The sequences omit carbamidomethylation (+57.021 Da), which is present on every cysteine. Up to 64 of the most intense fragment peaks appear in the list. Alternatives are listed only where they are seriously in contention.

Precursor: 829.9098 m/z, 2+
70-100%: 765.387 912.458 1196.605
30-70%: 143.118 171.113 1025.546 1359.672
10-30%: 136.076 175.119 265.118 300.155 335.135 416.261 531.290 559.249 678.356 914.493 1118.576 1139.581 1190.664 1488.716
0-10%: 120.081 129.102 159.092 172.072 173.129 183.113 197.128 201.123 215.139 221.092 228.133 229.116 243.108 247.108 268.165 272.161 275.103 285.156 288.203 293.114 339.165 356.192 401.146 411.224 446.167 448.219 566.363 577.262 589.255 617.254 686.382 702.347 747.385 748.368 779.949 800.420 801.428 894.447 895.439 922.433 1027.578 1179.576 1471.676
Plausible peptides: {"AVEYGNLFSFDQIR": "near certain"}
Mods: none
Chemical formula: C76H111N19O23
Mass error: -3.0 ppm
Share of listed intensity explained: 79%
Bond coverage: 12 of 13
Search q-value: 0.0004
Organism: Sordaria macrospora
Neutral mass: 1657.805 Da
Residues whose order the peaks leave open: A1-V2
Labelled peaks: 120.081 (immonium F), 136.076 (immonium Y), 143.118 (a2), 171.113 (b2), 172.072 (int GN), 175.119 (y1), 201.123 (int VE-CO), 221.092 (int YG), 228.133 (int NL), 229.116 (int VE), 265.118 (int EY-CO), 272.161 (a3), 275.103 (int EY-H2O), 285.156 (int GNL), 288.203 (y2), 293.114 (int EY), 300.155 (b3), 335.135 (int YGN), 416.261 (y3), 448.219 (y7-NH3++), 531.290 (y4), 617.254 (b6-NH3), 678.356 (y5), 747.385 (y6-H2O), 748.368 (y6-NH3), 765.387 (y6), 895.439 (y7-NH3), 912.458 (y7), 1025.546 (y8), 1139.581 (y9), 1179.576 (y10-NH3), 1196.605 (y10), 1359.672 (y11), 1471.676 (y12-NH3), 1488.716 (y12)

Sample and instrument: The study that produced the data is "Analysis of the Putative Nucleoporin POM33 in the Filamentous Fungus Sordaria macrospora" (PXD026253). Species of origin: Sordaria macrospora. Sample details: material: mycelium; medium: biomalt maize medium (BMM), liquid; time: 3 days growth; extract: anti-TagRFP-T pulldown, in-gel tryptic digest. Digestion: trypsin. Spectra from Q Exactive HF. Fragments with a clear isotope pattern were recalculated as singly charged ions.